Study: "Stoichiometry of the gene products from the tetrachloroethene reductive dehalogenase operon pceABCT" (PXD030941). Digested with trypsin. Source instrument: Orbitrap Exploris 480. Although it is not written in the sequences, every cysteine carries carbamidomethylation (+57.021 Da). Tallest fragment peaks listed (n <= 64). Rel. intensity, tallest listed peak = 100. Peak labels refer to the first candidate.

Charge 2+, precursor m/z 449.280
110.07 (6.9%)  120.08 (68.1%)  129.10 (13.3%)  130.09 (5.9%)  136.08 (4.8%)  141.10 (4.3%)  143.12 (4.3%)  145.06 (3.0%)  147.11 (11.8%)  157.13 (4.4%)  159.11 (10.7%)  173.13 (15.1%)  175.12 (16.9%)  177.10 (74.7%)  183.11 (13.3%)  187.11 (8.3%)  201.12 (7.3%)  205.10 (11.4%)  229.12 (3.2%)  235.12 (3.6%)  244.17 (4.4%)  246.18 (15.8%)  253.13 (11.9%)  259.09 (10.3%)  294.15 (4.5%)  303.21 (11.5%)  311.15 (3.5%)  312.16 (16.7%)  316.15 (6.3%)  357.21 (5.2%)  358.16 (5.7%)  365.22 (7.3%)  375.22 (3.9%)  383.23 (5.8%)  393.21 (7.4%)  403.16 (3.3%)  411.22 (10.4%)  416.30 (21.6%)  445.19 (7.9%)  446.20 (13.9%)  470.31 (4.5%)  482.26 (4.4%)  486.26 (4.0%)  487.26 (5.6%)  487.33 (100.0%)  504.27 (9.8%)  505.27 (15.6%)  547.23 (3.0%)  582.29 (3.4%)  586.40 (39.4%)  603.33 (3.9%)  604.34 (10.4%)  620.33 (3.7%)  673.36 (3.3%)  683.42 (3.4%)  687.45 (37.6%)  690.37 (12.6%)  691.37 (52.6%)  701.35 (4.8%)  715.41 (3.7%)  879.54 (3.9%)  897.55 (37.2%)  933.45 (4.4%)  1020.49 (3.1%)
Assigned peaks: 175.12 -> y1 +R; 303.21 -> y2 +K; 416.30 -> y3 +I; 487.33 -> y4 +A; 244.17 -> y4^2; 586.40 -> y5 +V; 687.45 -> y6 +T; 312.16 -> b3 +(pyro)-QVT; 411.22 -> b4 +V; 482.26 -> b5 +A; 470.31 -> y4-17; 294.15 -> b3-18; 393.21 -> b4-18; 183.11 -> a2; 383.23 -> a4; 897.55 -> prec
Match: (pyro)-QVTVAIKR, confident, 99%
Mods: cyclisation to pyroglutamate on the N-terminus | Calculated mass: 896.5444 Da | Matched intensity: 40% | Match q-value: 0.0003 | Residues the ladder does not order: Q1-V2